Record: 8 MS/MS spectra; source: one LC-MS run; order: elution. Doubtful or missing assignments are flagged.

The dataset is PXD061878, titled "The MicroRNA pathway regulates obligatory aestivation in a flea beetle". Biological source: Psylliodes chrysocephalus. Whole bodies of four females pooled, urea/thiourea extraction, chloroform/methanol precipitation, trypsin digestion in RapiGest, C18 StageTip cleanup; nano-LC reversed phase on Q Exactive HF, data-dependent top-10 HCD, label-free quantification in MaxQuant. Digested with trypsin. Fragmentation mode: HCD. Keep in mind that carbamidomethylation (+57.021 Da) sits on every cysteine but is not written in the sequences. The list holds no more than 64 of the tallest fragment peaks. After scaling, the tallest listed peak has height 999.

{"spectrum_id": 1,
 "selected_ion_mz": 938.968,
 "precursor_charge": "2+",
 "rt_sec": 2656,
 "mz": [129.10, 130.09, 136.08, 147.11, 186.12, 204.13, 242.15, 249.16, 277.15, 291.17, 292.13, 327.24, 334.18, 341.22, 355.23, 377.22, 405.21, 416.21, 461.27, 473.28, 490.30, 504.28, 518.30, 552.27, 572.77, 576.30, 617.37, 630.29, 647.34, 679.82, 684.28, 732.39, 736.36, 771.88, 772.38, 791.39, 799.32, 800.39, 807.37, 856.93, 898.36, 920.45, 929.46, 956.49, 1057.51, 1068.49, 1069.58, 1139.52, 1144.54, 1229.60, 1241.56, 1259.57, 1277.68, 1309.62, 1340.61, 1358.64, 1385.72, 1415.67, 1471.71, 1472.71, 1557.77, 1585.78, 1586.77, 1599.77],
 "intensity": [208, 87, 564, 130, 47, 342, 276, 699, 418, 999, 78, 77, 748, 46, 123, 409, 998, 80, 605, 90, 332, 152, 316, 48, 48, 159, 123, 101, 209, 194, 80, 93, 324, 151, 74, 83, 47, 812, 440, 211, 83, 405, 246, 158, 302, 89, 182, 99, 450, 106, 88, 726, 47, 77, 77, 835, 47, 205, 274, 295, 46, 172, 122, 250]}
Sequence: YLGAIVDSHLCADGISGK selected as M+1
Conf.: 99%
Elemental formula: C81H130N22O27S | Calculated monoisotopic mass: 1874.9196 Da | Source protein: Peptidase S1 domain-containing protein (PSYICH_LOCUS12986, A0A9P0D011) | Species: Psylliodes chrysocephalus
Explained peaks:
  147.11 y1
  204.13 y2
  291.17 y3
  461.27 y5
  576.30 y6
  647.34 y7
  807.37 y8
  920.45 y9
  1057.51 y10
  1144.54 y11
  572.77 y11++
  1259.57 y12
  630.29 y12++
  1358.64 y13
  679.82 y13++
  1471.71 y14
  736.36 y14++
  771.88 y15++
  1599.77 y16
  800.39 y16++
  856.93 y17++
  277.15 b2
  334.18 b3
  405.21 b4
  518.30 b5
  617.37 b6
  732.39 b7
  956.49 b9
  1069.58 b10
  1229.60 b11
  1415.67 b13
  1585.78 b15
  129.10 y1-H2O
  130.09 y1-NH3
  186.12 y2-H2O
  1241.56 y12-H2O
  1340.61 y13-H2O
  791.39 y16-H2O++
  249.16 a2
  377.22 a4
  490.30 a5
  1557.77 a15
  929.46 parent-H2O++
  242.15 int. LGA
  341.22 int. GAIV
  355.23 int. LGAI
  136.08 imm Y
  1472.71 y14 iso1

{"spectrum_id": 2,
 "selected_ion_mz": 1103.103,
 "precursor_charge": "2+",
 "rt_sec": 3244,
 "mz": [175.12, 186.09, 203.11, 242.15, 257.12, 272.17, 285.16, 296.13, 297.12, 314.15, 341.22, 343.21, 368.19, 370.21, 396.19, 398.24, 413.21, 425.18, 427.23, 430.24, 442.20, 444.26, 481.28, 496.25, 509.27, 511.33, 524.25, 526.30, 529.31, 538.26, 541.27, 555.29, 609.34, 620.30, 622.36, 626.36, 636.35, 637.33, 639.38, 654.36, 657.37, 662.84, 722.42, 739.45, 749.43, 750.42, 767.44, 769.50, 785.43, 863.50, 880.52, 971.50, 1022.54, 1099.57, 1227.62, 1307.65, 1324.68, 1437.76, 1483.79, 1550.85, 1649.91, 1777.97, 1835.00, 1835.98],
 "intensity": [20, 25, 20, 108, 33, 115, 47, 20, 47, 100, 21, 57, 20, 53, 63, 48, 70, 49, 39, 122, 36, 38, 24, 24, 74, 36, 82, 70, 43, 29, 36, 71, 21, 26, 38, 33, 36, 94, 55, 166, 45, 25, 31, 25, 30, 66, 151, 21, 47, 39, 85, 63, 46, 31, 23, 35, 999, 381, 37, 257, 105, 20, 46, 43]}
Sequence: IQQGQVILPQQWQQVSAPR selected as M+1
Conf.: 99%
Elemental formula: C98H158N30O28 | Calculated monoisotopic mass: 2203.1862 Da | Source protein: Uncharacterized protein (PSYICH_LOCUS1829, A0A9P0CFR6) | Species: Psylliodes chrysocephalus
Explained peaks:
  175.12 y1
  272.17 y2
  343.21 y3
  430.24 y4
  529.31 y5
  657.37 y6
  785.43 y7
  971.50 y8
  1099.57 y9
  1227.62 y10
  1324.68 y11
  662.84 y11++
  1437.76 y12
  1550.85 y13
  1649.91 y14
  1777.97 y15
  1835.00 y16
  242.15 b2
  370.21 b3
  427.23 b4
  555.29 b5
  654.36 b6
  767.44 b7
  880.52 b8
  413.21 y4-NH3
  1307.65 y11-NH3
  538.26 b5-NH3
  636.35 b6-H2O
  637.33 b6-NH3
  749.43 b7-H2O
  750.42 b7-NH3
  863.50 b8-NH3
  626.36 a6
  739.45 a7
  186.09 int. QG
  257.12 int. QQ
  285.16 int. GQV
  314.15 int. QQG
  341.22 int. QVI
  398.24 int. GQVI
  442.20 int. QQGQ

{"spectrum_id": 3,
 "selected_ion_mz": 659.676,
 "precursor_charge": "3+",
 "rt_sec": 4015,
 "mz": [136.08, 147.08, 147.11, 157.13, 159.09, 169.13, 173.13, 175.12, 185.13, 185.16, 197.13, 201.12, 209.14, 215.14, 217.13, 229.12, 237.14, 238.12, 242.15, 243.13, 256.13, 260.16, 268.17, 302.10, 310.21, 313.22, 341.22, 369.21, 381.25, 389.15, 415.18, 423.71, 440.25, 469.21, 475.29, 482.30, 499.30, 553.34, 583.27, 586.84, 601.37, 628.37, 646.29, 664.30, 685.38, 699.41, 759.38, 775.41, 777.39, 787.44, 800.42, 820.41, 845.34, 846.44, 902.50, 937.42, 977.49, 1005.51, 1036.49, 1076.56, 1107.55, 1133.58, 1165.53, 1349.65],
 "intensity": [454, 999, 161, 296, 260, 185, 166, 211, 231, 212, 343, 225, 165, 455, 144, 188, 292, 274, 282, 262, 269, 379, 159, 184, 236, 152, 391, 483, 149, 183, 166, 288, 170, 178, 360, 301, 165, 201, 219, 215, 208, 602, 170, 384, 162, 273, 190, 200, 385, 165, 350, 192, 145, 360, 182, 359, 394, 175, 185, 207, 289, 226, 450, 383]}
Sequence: HVPENSICVEIAPTGLLQ
Conf.: 99%
Elemental formula: C86H141N23O28S | Calculated monoisotopic mass: 1976.0037 Da | Source protein: Fatty acid synthase (PSYICH_LOCUS15116, A0A9P0DBQ1) | Species: Psylliodes chrysocephalus
Explained peaks:
  147.08 y1
  260.16 y2
  628.37 y6
  699.41 y7
  237.14 b2
  664.30 b6
  777.39 b7
  937.42 b8
  469.21 b8++
  1036.49 b9
  1165.53 b10
  583.27 b10++
  1349.65 b12
  242.15 y2-H2O
  243.13 y2-NH3
  646.29 b6-H2O
  759.38 b7-H2O
  209.14 a2
  238.12 int. PTG-H2O
  256.13 int. PTG
  369.21 int. PTGL
  389.15 int. CVE
  482.30 int. PTGLL

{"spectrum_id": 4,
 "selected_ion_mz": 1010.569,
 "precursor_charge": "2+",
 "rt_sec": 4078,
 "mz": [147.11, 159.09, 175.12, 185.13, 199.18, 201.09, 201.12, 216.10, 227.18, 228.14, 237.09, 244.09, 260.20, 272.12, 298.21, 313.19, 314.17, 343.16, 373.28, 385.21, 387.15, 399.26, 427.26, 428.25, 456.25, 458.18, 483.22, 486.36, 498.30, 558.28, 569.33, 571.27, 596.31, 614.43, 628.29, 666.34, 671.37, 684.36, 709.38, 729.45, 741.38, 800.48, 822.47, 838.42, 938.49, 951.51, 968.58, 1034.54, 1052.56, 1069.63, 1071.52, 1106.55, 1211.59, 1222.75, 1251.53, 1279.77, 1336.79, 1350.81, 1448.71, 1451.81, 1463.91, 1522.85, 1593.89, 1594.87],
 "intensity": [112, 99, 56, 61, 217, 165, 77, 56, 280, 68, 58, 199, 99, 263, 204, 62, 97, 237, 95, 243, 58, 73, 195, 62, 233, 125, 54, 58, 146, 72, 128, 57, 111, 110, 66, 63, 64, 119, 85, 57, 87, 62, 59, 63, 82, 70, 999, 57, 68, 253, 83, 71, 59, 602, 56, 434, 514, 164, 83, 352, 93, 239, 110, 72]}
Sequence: IIAEAAN[Deamidated]GPLTPAADQILLK
Conf.: 99%
Elemental formula: C91H154N22O29 | Calculated monoisotopic mass: 2019.1252 Da | Source protein: glutamate dehydrogenase [NAD(P)(+)] (PSYICH_LOCUS13718, A0A9P0D849) | Species: Psylliodes chrysocephalus
Explained peaks:
  147.11 y1
  260.20 y2
  373.28 y3
  486.36 y4
  614.43 y5
  729.45 y6
  800.48 y7
  968.58 y9
  1069.63 y10
  1279.77 y12
  1336.79 y13
  1451.81 y14
  1522.85 y15
  1593.89 y16
  227.18 b2
  298.21 b3
  427.26 b4
  498.30 b5
  569.33 b6
  684.36 b7
  741.38 b8
  838.42 b9
  951.51 b10
  1052.56 b11
  666.34 b7-H2O
  1034.54 b11-H2O
  199.18 a2
  399.26 a4
  185.13 int. IA
  201.09 int. AE
  216.10 int. DQ-CO
  244.09 int. DQ
  272.12 int. AEA
  314.17 int. IAE
  343.16 int. AEAA
  385.21 int. IAEA
  387.15 int. EAAN[Deamidated]
  483.22 int. PAADQ

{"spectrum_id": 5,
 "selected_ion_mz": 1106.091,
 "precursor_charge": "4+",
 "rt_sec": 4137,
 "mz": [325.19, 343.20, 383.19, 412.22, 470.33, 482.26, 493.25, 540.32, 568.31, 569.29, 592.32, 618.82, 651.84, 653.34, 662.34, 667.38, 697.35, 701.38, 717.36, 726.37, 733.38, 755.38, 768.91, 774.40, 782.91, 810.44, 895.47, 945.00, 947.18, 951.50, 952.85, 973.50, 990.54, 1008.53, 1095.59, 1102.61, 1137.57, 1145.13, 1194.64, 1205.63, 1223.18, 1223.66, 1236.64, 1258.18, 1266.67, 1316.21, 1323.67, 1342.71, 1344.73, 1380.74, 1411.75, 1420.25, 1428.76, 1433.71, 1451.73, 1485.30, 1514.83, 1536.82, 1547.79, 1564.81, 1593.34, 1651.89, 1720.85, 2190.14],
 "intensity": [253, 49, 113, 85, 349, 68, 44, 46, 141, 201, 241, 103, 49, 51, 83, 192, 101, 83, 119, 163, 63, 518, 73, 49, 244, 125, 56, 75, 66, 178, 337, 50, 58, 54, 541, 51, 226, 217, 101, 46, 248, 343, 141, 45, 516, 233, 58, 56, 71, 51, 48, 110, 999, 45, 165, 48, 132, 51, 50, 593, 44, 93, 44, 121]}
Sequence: LHQNVYPVGEVSQLPQVSGVVPVENVHGLNQYQNNLPILK selected as M+1
Conf.: 99%
Elemental formula: C199H315N55O59 | Calculated monoisotopic mass: 4419.3339 Da | Source protein: Uncharacterized protein (PSYICH_LOCUS1579, A0A9P0CEA1) | Species: Psylliodes chrysocephalus
Explained peaks:
  470.33 y4
  1344.73 y11
  1514.83 y13
  1651.89 y14
  1095.59 y19++
  1145.13 y20++
  1266.67 y23++
  1316.21 y24++
  1428.76 y26++
  952.85 y26+++
  1485.30 y27++
  990.54 y27+++
  493.25 b4
  592.32 b5
  755.38 b6
  951.50 b8
  1008.53 b9
  1137.57 b10
  569.29 b10++
  1236.64 b11
  618.82 b11++
  1323.67 b12
  662.34 b12++
  1451.73 b13
  726.37 b13++
  1564.81 b14
  782.91 b14++
  895.47 b16++
  945.00 b17++
  1258.18 y23-NH3++
  1420.25 y26-NH3++
  653.34 b12-H2O++
  1433.71 b13-H2O
  717.36 b13-H2O++
  1547.79 b14-NH3
  774.40 b14-NH3++
  1205.63 b23-NH3++
  1536.82 a14
  325.19 int. PQV
  343.20 int. VSGV
  383.19 int. PVGE
  412.22 int. PQVS
  482.26 int. PVGEV
  568.31 int. PQVSGV

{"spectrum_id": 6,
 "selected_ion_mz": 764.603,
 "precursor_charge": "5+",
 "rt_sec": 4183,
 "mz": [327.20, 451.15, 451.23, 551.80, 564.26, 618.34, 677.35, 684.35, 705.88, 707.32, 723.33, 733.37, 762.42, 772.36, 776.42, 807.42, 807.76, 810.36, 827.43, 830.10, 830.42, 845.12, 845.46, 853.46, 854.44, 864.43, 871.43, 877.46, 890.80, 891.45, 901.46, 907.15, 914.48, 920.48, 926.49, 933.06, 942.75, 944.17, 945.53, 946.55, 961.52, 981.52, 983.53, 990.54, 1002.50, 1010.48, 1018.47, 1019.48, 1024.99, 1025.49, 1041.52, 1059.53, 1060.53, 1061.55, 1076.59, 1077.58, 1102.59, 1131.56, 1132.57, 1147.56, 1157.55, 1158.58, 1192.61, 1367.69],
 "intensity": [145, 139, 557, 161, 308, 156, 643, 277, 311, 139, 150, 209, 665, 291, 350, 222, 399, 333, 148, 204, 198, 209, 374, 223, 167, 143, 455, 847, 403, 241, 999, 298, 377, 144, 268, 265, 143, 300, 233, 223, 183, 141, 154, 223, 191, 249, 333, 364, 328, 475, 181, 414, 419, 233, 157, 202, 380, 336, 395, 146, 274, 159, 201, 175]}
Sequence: WDKNEVVVQWIEEQLSKPANESIIYHNIHAVK selected as M+2
Conf.: 60%
Explained peaks:
  981.52 y8
  853.46 y15++
  807.42 y21+++
  845.12 y22+++
  907.15 y23+++
  772.36 b6
  871.43 b7
  1077.58 y9-NH3
  807.76 y21+++ iso1
  845.46 y22+++ iso1

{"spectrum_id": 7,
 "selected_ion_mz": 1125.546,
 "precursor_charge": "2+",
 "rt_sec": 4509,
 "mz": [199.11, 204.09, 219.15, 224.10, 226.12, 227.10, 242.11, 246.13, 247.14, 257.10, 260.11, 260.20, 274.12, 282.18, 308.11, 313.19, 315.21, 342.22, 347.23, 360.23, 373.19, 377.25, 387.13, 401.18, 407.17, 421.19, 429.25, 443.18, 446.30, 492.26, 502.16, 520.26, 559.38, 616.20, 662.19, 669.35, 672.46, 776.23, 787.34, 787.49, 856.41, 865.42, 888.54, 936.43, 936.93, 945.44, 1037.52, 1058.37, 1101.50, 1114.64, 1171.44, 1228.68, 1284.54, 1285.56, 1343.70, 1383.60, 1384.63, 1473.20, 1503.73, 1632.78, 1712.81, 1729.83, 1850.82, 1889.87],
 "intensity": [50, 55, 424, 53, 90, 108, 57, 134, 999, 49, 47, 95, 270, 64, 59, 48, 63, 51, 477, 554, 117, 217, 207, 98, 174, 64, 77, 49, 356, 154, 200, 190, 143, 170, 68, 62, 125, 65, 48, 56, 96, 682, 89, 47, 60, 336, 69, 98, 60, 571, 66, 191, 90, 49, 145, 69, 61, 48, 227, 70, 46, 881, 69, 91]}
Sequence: FVLCPECDNPETDLIVSLK selected as M+1
Conf.: 99%
Elemental formula: C98H157N23O33S2 | Calculated monoisotopic mass: 2248.0756 Da | Source protein: Eukaryotic translation initiation factor 5 (PSYICH_LOCUS3989, A0A9P0G539) | Species: Psylliodes chrysocephalus
Explained peaks:
  260.20 y2
  347.23 y3
  446.30 y4
  559.38 y5
  672.46 y6
  787.49 y7
  888.54 y8
  1114.64 y10
  1228.68 y11
  1343.70 y12
  1503.73 y13
  1632.78 y14
  1729.83 y15
  865.42 y15++
  1889.87 y16
  945.44 y16++
  247.14 b2
  360.23 b3
  520.26 b4
  1712.81 y15-NH3
  856.41 y15-H2O++
  936.43 y16-H2O++
  936.93 y16-NH3++
  342.22 b3-H2O
  219.15 a2
  492.26 a4
  199.11 int. PE-CO
  227.10 int. PE
  246.13 int. LC-CO
  274.12 int. LC
  373.19 int. VLC
  387.13 int. CPE
  443.18 int. PETD
  502.16 int. PECD
  616.20 int. PECDN
  669.35 int. PETDLI

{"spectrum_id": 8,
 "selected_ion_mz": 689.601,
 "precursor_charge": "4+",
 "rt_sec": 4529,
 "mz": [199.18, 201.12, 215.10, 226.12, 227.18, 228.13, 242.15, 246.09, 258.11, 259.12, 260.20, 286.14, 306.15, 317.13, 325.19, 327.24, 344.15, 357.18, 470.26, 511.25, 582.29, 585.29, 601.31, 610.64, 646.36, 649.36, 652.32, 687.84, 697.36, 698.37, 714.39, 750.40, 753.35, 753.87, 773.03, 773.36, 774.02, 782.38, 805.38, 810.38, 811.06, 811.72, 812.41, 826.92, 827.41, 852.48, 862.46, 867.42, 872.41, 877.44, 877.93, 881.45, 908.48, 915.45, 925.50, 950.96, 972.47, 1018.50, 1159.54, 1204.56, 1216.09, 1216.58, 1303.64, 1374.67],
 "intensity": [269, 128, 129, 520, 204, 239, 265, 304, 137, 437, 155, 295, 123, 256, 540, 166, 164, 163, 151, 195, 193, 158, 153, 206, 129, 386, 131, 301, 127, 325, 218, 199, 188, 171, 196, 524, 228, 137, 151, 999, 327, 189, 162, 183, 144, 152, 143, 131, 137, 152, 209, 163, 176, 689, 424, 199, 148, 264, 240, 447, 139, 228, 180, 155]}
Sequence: ALGIDVELNPINMAVGEHMTPEYLK selected as M+1
Conf.: 99%
Elemental formula: C122H196N30O38S2 | Calculated monoisotopic mass: 2753.3768 Da | Source protein: Glutathione S-transferase (PSYICH_LOCUS7265, A0A9P0CW63) | Species: Psylliodes chrysocephalus
Explained peaks:
  260.20 y2
  649.36 y5
  750.40 y6
  881.45 y7
  1018.50 y8
  1204.56 y10
  1303.64 y11
  652.32 y11++
  1374.67 y12
  687.84 y12++
  753.35 y13++
  810.38 y14++
  915.45 y16++
  610.64 y16+++
  972.47 y17++
  242.15 b3
  470.26 b5
  698.37 b7
  925.50 b9
  908.48 b9-NH3
  215.10 int. DV
  228.13 int. LN
  246.09 int. NM
  286.14 int. GID
  317.13 int. NMA
  325.19 int. LNP
  344.15 int. DVE
  357.18 int. ELN